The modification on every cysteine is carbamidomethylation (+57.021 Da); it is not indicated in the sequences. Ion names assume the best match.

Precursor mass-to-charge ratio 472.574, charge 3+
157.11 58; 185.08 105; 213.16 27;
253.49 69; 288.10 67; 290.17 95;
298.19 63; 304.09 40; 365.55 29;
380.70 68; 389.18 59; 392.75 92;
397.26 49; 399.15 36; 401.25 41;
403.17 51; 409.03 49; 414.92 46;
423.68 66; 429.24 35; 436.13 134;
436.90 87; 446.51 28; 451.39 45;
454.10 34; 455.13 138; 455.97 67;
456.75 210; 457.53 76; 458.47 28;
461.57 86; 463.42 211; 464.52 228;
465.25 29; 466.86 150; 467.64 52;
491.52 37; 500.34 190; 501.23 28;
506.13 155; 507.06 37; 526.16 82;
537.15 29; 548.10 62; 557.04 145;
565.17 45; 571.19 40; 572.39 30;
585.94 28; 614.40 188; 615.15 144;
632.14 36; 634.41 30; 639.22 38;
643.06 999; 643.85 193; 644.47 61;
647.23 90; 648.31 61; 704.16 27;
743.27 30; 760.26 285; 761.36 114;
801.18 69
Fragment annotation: 288.10 y2, 304.09 b3, 392.75 y7++, 436.13 y8++, 466.86 prec-H2O+++, 500.34 b10++ or y9++, 557.04 y10++, 571.19 y5, 614.40 y11++, 632.14 b6, 643.06 y12++
Peptide: MGDLQSGRPGEIR
P(correct): 99%
Formula: C57H98N20O20S | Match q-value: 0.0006 | Neutral mass: 1414.700 Da | Residues the ladder does not order: L4-Q5, G7-R8, P9-E11, I12-R13

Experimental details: Peptides were generated by digestion with trypsin. Method used for fragmentation: CID. Expect fragment mass errors of up to 0.5 m/z.